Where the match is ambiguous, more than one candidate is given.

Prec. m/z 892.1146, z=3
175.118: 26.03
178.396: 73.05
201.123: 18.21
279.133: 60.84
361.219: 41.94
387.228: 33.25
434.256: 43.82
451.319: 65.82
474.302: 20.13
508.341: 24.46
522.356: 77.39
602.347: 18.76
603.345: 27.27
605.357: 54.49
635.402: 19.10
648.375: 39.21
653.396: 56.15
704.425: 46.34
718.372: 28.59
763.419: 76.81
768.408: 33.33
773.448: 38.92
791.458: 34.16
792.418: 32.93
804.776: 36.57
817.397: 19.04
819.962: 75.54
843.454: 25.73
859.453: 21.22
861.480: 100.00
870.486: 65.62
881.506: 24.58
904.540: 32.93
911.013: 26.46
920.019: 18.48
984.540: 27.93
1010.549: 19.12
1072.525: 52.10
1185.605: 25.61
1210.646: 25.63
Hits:
#1 [+304.2071]-SVNVSLTQEELDS[+79.9663]GLDELSVR [0.90]
Modifications: a TMTpro tag on the N-terminus and phosphorylation on S13 | Molecular formula: C103[13C]7H186N27[15N]2O45P | Theoretical neutral mass: 2673.3071 Da | Bonds covered: 9 of 20 | Protein match: PALM2-AKAP2 fusion protein (PALM2AKAP2, Q9Y2D5) | Location: 692-712 | Organism: Homo sapiens | Neutral mass: 2673.322 Da | Order not fixed by the main ion series: S1-N3, T7-L15, S19-V20
Explained peaks: 175.12 y(1)+; 361.22 y(3)+; 474.30 y(4)+; 603.35 y(5)+; 718.37 y(6)+; 605.36 b(3)+; 704.43 b(4)+; 791.46 b(5)+; 904.54 b(6)+; 1072.53 y(10)-H3PO4+; 1185.61 y(11)-H3PO4+; 773.45 b(5)-H2O+; 859.45 precursor-H3PO4+++

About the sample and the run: The origin of the sample is Homo sapiens. Sample details: extract: phosphopeptide enrichment (Fe-NTA). The proteins underwent trypsin digestion. MS instrument: Orbitrap Fusion Lumos | fragmentation: HCD.